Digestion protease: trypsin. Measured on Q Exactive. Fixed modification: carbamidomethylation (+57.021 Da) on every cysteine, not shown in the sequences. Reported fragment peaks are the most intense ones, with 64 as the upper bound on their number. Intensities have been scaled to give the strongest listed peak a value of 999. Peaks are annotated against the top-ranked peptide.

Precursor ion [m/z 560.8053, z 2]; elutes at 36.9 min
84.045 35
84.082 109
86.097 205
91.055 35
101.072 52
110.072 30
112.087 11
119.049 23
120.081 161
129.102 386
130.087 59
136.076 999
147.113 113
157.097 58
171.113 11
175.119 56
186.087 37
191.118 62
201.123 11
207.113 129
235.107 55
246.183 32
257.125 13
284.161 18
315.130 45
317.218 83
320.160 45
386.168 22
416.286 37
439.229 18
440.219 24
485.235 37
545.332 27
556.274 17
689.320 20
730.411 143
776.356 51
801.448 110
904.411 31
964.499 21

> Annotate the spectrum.
m/z 147.11: y1
m/z 246.18: y2
m/z 317.22: y3
m/z 416.29: y4
m/z 545.33: y5
m/z 730.41: y7
m/z 801.45: y8
m/z 964.50: y9
m/z 157.10: b2
m/z 320.16: b3
m/z 130.09: y1-NH3
m/z 129.10: a2
m/z 171.11: internal VA
m/z 186.09: internal GQ
m/z 207.11: internal YA-CO
m/z 235.11: internal YA
m/z 257.13: internal AGQ
m/z 315.13: internal GQE
m/z 386.17: internal AGQE
m/z 84.05: E-H2O immonium
m/z 84.08: K-NH3 immonium
m/z 101.07: Q immonium
m/z 136.08: Y immonium

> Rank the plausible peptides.
GVYAGQEVAVK [0.99]
Likely interfering peptide: AFQSSYYTR/2 at m/z 561.76, with y1 175.12, y3 439.23, y5 689.32, y6 776.36, y7 904.41